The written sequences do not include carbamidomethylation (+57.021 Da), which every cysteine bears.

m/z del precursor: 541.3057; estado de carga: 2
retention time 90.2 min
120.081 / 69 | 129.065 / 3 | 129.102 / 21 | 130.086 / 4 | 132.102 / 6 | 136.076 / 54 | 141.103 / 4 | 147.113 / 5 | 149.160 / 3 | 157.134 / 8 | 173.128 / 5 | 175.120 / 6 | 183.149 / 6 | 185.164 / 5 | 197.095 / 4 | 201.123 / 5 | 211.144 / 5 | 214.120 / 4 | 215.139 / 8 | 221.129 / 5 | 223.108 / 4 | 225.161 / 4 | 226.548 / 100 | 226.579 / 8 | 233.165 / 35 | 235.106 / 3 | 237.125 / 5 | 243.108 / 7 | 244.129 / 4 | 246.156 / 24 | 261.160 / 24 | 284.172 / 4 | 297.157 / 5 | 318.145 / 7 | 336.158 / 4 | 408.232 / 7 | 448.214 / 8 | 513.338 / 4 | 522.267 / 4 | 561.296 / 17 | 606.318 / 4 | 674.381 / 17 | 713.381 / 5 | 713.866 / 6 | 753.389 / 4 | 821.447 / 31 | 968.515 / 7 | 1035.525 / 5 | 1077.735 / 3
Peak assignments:
175.120	y(1)+
246.156	y(2)+
448.214	y(4)+
561.296	y(5)+
674.381	y(6)+
821.447	y(7)+
968.515	y(8)+
261.160	b(2)+
408.232	b(3)+
233.165	a(2)+
173.128	internal LS-CO
201.123	internal LS
120.081	imm. F
Top hit: LFFLLSDAR
Reliability: secure, 99%
Modifications: none; Matched intensity: 43%; Cleavages seen: 7 of 8; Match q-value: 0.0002; Stretches of unproven order: S6-D7

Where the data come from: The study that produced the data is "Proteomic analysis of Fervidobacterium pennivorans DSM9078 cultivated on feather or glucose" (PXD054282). Sampled organism(s): Fervidobacterium pennivorans DSM 9078. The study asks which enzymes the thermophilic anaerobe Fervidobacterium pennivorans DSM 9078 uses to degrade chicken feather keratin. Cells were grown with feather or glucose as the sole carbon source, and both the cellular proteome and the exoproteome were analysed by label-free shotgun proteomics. Experimental condition: strain: DSM 9078; genome: CP003260. Digest: trypsin. The peptides were measured on Orbitrap Exploris 480.